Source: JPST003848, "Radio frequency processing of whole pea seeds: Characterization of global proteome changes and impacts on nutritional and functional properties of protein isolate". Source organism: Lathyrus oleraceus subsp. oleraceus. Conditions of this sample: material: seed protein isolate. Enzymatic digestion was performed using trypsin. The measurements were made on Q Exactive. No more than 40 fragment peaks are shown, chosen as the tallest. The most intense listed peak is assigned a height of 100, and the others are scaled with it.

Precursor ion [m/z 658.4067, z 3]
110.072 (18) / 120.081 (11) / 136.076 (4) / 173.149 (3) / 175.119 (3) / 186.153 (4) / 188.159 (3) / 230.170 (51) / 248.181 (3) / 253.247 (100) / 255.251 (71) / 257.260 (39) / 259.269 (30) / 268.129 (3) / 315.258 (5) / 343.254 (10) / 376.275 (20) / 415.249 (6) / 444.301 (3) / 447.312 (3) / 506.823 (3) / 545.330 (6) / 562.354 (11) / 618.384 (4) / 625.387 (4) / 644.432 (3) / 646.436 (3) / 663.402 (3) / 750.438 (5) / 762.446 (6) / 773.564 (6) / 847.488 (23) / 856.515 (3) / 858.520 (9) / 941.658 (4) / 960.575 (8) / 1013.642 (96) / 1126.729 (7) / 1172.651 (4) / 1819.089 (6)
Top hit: (tmt)-LTK(tmt)PDIPSTWK(tmt), probability 0.99
Modifications: a TMT 6/10/11-plex tag on the N-terminus, a TMT 6/10/11-plex tag on K3 and a TMT 6/10/11-plex tag on K11
Molecular formula: C84[13C]12H156N17[15N]3O23
Theoretical neutral mass: 1972.1966 Da
Error: +0.9 ppm
Share of listed intensity explained: 43%
Bond coverage: 9 of 10
Protein match: NADP-dependent oxidoreductase domain-containing protein (KIW84_076556, A0A9D5A1C6)
Location: 125-135
Protein's organism: Pisum sativum
Precursor neutral mass: 1972.198 Da
Residues the ladder does not order: P4-D5
Marked peaks: y1 at 376.275 | y2 at 562.354 | y3 at 663.402 | y4 at 750.438 | y5 at 847.488 | y6 at 960.575 | y8 at 1172.651 | b1 at 343.254 | b2 at 444.301 | b5 at 1013.642 | b6 at 1126.729 | y2-NH3 at 545.330 | a1 at 315.258 | a3 at 773.564 | intact tag at 230.170